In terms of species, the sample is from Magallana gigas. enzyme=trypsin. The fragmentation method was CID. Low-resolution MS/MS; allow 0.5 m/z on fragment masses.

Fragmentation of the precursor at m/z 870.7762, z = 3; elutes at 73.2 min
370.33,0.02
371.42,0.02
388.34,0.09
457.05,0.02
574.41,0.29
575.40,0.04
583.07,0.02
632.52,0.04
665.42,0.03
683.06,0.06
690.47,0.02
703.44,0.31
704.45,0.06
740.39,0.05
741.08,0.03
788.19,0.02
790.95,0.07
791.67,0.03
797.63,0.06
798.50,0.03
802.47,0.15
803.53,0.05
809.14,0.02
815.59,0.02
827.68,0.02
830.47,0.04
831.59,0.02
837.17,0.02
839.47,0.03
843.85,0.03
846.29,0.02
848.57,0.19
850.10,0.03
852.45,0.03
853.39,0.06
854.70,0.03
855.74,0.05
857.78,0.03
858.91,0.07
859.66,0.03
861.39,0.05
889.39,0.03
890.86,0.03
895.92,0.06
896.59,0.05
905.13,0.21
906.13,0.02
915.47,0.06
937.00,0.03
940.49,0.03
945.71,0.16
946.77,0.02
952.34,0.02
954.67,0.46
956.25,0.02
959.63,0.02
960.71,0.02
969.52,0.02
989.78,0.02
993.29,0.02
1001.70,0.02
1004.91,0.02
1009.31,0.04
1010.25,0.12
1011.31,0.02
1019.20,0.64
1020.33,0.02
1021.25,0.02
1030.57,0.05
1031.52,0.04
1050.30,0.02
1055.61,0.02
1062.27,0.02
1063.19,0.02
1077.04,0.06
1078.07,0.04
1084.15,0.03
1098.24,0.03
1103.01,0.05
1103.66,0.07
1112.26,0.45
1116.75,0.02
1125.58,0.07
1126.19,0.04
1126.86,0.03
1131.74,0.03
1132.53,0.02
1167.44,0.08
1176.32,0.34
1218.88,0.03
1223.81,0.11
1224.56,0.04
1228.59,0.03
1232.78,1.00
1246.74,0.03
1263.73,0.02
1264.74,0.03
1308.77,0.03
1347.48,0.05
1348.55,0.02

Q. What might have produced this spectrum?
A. LQVEHPVTEMVTDTDLVEWQIK
Est. probability: 99%
Alternative assignments: none in contention

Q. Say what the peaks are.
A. y3-H2O 370.33, y3 388.34, y4 574.41, y4 13C 575.40, y5 703.44, b13(2+) 740.39, b14(2+) 790.95, y6 802.47, b15(2+) 848.57, b16(2+) 905.13, b17-H2O(2+) or y16-NH3(2+) 945.71, b17(2+) 954.67, b18-H2O(2+) 1010.25, b18(2+) 1019.20, y8 1030.57, y8 13C 1031.52, b19(2+) 1112.26, y9 1131.74, b20-H2O(2+) or b20-NH3(2+) 1167.44, b20(2+) 1176.32, b21-H2O(2+) 1223.81, b21(2+) 1232.78, b11 1263.73

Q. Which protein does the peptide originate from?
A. Methylcrotonoyl-CoA carboxylase subunit alpha, mitochondrial (CGI_10023847, K1RSA6), residues 1081 to 1102; number of other genes with the same peptide: 1.

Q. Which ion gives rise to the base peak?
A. Identity of m/z 1232.78: b21(2+) - the first 21 residues (LQVEHPVTEMVTDTDLVEWQI), charge 2+.

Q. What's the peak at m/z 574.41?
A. Assignment for m/z 574.41: y4, i.e. the last 4 residues (WQIK), charge 1+.